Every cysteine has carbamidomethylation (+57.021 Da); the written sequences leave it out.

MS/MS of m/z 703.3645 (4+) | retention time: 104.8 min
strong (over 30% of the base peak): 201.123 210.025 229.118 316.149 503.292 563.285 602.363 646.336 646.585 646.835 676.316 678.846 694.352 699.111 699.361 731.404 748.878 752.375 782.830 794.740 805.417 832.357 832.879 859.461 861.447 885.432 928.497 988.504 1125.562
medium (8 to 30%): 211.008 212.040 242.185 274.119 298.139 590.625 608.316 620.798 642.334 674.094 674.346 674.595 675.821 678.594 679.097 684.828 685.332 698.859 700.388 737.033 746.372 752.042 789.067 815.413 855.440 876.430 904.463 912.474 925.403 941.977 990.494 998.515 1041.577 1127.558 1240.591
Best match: VESLKEELICLKQN(deam)HEQEVNTLR
Certainty: 0.50
Alternatives: VESLKEELLCLKQN(deam)HEQEVNTLR (0.50)
The I/L forms fit the peaks equally well.
Marked peaks (best match): 201.123 a2, 229.118 b2, 242.185 LK internal, 298.139 b3-H2O, 316.149 b3, 503.292 y4, 563.285 y9^2+, 590.625 y14^3+, 602.363 y5, 608.316 b15^3+, 620.798 y10^2+, 646.336 y21^4+, 646.585 y21^4+ 13C, 646.835 y21^4+ 13C2, 675.821 y11-H2O^2+, 676.316 y11-NH3^2+, 678.594 y22^4+, 678.846 y22^4+ 13C, 679.097 y22^4+ 13C2, 684.828 y11^2+, 685.332 y11^2+ 13C, 698.859 p-H2O^4+, 699.111 p-NH3^4+, 699.361 p-NH3^4+ 13C, 731.404 y6, 737.033 b18^3+, 748.878 y12^2+, 752.042 y18^3+, 752.375 y18^3+ 13C, 794.740 y19^3+, 805.417 y13^2+, 815.413 b7, 859.461 y7, 861.447 y21^3+, 876.430 y14-H2O^2+, 885.432 y14^2+, 904.463 y22^3+, 928.497 b8, 941.977 y15^2+, 988.504 y8, 998.515 y16^2+, 1041.577 b9, 1125.562 y9, 1127.558 y18^2+, 1240.591 y10

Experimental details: Organisms in this study: Homo sapiens and Mus musculus. Digestion: trypsin. These spectra were measured on Q Exactive.